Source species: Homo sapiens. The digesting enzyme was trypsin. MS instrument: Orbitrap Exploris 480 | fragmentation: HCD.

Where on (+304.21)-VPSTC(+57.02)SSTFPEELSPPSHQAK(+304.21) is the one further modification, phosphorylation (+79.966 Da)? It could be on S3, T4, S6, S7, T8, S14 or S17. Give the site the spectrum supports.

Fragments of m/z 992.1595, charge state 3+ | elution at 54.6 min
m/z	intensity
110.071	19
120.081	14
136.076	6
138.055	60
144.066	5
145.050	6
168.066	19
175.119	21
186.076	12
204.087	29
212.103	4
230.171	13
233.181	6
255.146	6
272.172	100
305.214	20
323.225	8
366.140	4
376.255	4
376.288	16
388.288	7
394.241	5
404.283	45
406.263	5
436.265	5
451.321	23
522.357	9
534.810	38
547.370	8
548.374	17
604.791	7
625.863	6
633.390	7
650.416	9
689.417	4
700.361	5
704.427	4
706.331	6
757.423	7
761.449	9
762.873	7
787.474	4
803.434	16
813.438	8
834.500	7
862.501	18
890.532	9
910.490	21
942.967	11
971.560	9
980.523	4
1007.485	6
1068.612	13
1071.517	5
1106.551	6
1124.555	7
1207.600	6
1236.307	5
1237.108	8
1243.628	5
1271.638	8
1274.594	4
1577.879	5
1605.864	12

Site assignment: S14 ((+304.21)-VPSTC(+57.02)SSTFPEELS(+79.97)PPSHQAK(+304.21)). y(7)(2+) at 534.810, y(6) at 971.560 and y(7) at 1068.612 can be matched with the modification on S14, but not with it on S17. b(8) at 1124.555 and b(9) at 1271.638: consistent with S14, not with T8. A modification at S14 accounts for b(8) at 1124.555 and b(9) at 1271.638, whereas one at S7 does not.

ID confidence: 0.99
Labelled peaks: {"y(1)": 451.32, "y(2)": 522.36, "y(3)": 650.42, "y(4)": 787.47, "y(4)(2+)": 394.24, "y(6)": 971.56, "y(7)": 1068.61, "y(7)(2+)": 534.81, "b(1)": 404.28, "b(4)": 689.42, "b(8)": 1124.56, "b(9)": 1271.64, "y(3)-NH3": 633.39, "y(9)-H3PO4(2+)": 625.86, "y(12)-H3PO4": 1605.86, "y(12)-H3PO4(2+)": 803.43, "y(20)-H3PO4(2+)": 1237.11, "b(8)-H2O": 1106.55, "a(1)": 376.29, "a(9)": 1243.63, "immonium H": 110.07, "immonium F": 120.08, "intact tag": 305.21}